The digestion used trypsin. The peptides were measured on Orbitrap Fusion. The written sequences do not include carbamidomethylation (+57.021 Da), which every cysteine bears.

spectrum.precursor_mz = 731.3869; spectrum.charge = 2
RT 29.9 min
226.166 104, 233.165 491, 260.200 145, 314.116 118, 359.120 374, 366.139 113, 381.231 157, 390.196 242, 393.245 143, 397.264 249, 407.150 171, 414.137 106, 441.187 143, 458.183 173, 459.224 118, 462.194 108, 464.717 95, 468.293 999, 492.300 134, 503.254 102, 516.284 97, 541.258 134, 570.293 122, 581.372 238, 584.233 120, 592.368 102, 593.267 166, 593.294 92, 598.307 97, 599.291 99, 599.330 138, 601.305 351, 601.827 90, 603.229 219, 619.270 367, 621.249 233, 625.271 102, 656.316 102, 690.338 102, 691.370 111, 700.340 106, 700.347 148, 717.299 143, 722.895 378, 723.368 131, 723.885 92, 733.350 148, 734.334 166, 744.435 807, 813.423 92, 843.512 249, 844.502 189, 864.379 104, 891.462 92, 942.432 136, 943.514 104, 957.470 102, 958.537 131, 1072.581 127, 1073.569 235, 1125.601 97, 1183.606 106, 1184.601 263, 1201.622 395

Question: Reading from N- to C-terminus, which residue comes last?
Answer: Lysine, i.e. K.

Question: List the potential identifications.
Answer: FIENDVYIAHLK
Match confidence: confident, 99%

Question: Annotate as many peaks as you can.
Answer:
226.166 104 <n/a>, 233.165 491 <a2>, 260.200 145 <y2>, 314.116 118 <n/a>, 359.120 374 <END internal>, 366.139 113 <n/a>, 381.231 157 <n/a>, 390.196 242 <b3>, 393.245 143 <n/a>, 397.264 249 <n/a>, 407.150 171 <n/a>, 414.137 106 <n/a>, 441.187 143 <n/a>, 458.183 173 <n/a>, 459.224 118 <n/a>, 462.194 108 <n/a>, 464.717 95 <n/a>, 468.293 999 <y4>, 492.300 134 <n/a>, 503.254 102 <n/a>, 516.284 97 <n/a>, 541.258 134 <n/a>, 570.293 122 <n/a>, 581.372 238 <y5>, 584.233 120 <n/a>, 592.368 102 <n/a>, 593.267 166 <n/a>, 593.294 92 <b10-NH3^2>, 598.307 97 <n/a>, 599.291 99 <n/a>, 599.330 138 <n/a>, 601.305 351 <y10^2>, 601.827 90 <n/a>, 603.229 219 <n/a>, 619.270 367 <b5>, 621.249 233 <n/a>, 625.271 102 <n/a>, 656.316 102 <n/a>, 690.338 102 <n/a>, 691.370 111 <n/a>, 700.340 106 <b6-H2O>, 700.347 148 <n/a>, 717.299 143 <n/a>, 722.895 378 <n/a>, 723.368 131 <n/a>, 723.885 92 <n/a>, 733.350 148 <n/a>, 734.334 166 <n/a>, 744.435 807 <y6>, 813.423 92 <n/a>, 843.512 249 <y7>, 844.502 189 <n/a>, 864.379 104 <b7-NH3>, 891.462 92 <n/a>, 942.432 136 <n/a>, 943.514 104 <n/a>, 957.470 102 <n/a>, 958.537 131 <y8>, 1072.581 127 <y9>, 1073.569 235 <n/a>, 1125.601 97 <n/a>, 1183.606 106 <y10-H2O>, 1184.601 263 <y10-NH3>, 1201.622 395 <y10>

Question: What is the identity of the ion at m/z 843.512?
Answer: m/z 843.512 = y7; the last 7 residues (VYIAHLK), charge 1+.

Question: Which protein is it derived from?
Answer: Signal transduction histidine kinase LytS (NU08_1589, A0A444W067, Flavobacterium anhuiense), residues 227 to 238 (shared; other genes: 1).